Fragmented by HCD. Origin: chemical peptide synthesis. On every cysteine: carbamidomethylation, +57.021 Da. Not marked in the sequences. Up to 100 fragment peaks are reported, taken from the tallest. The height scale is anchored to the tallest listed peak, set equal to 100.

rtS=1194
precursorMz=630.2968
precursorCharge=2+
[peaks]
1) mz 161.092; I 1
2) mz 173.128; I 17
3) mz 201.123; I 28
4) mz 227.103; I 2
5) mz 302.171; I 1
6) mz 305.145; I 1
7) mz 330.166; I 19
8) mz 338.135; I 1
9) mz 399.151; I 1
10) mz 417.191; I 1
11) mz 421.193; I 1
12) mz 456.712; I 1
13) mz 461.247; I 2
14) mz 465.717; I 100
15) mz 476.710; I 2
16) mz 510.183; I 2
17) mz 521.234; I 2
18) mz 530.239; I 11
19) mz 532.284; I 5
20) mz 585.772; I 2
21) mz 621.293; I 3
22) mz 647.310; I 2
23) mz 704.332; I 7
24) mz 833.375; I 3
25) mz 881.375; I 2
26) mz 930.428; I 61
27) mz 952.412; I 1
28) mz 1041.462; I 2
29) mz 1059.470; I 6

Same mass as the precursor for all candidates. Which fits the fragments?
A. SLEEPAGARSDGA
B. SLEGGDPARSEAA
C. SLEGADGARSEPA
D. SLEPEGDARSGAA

The answer is D, SLEPEGDARSGAA. Count of matched b and y ions: 8 for A, 8 for B, 7 for C and 15 for D.

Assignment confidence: very high, 99%
Annotated peaks: y2 at 161.092; y4 at 305.145; y5 at 461.247; y6 at 532.284; y7 at 647.310; y8 at 704.332; y9 at 833.375; y9++ at 417.191; y10 at 930.428; y10++ at 465.717; y11 at 1059.470; y11++ at 530.239; b2 at 201.123; b3 at 330.166; b12++ at 585.772; y10-H2O++ at 456.712; y11-H2O at 1041.462; y11-H2O++ at 521.234; a2 at 173.128; a3 at 302.171; prec-H2O++ at 621.293; int. EP at 227.103; int. PEGD at 399.151